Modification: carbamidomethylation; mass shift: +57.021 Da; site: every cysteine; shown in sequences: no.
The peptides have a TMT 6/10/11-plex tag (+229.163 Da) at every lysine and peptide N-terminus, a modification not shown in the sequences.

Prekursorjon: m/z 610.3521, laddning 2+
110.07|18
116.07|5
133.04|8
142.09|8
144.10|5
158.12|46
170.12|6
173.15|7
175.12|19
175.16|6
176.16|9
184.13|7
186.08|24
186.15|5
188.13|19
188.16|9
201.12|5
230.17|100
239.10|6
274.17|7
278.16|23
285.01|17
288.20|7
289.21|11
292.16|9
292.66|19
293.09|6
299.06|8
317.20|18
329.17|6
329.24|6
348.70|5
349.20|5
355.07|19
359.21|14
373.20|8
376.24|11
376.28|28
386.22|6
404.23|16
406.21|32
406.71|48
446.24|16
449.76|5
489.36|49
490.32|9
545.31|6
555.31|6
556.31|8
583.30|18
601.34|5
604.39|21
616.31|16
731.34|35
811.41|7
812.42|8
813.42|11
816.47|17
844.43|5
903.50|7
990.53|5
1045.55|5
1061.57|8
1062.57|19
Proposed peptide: SSPDDLK - 98%
Elemental formula: C47[13C]8H92N10[15N]2O18 | Calculated mass: 1218.6862 Da | Mass error: +2.9 ppm | Share of listed intensity explained: 37% | Bonds covered: 5 of 6 | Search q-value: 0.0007 | From protein: Scavenger receptor class A member 5 (Scara5, Q8K299) | Residues: 86-92 | Order not fixed by the main ion series: P3-D4
Explained peaks:
110.07|18 unassigned
116.07|5 unassigned
133.04|8 unassigned
142.09|8 unassigned
144.10|5 unassigned
158.12|46 unassigned
170.12|6 unassigned
173.15|7 unassigned
175.12|19 unassigned
175.16|6 unassigned
176.16|9 unassigned
184.13|7 unassigned
186.08|24 unassigned
186.15|5 unassigned
188.13|19 unassigned
188.16|9 unassigned
201.12|5 unassigned
230.17|100 whole tag
239.10|6 unassigned
274.17|7 unassigned
278.16|23 unassigned
285.01|17 unassigned
288.20|7 unassigned
289.21|11 a1+
292.16|9 unassigned
292.66|19 unassigned
293.09|6 unassigned
299.06|8 unassigned
317.20|18 b1+
329.17|6 unassigned
329.24|6 unassigned
348.70|5 unassigned
349.20|5 unassigned
355.07|19 unassigned
359.21|14 unassigned
373.20|8 unassigned
376.24|11 a2+
376.28|28 y1+
386.22|6 b2-H2O+
404.23|16 b2+
406.21|32 unassigned
406.71|48 unassigned
446.24|16 unassigned
449.76|5 unassigned
489.36|49 y2+
490.32|9 unassigned
545.31|6 unassigned
555.31|6 unassigned
556.31|8 unassigned
583.30|18 unassigned
601.34|5 prec-H2O++
604.39|21 y3+
616.31|16 b4+
731.34|35 b5+
811.41|7 unassigned
812.42|8 unassigned
813.42|11 unassigned
816.47|17 y5+
844.43|5 b6+
903.50|7 y6+
990.53|5 unassigned
1045.55|5 unassigned
1061.57|8 unassigned
1062.57|19 unassigned

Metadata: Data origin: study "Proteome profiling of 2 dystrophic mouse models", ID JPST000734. The sample analysed here came from Mus musculus. For digestion, trypsin was used. The peptide ions were fragmented by HCD; the mass spectrometer was Q Exactive.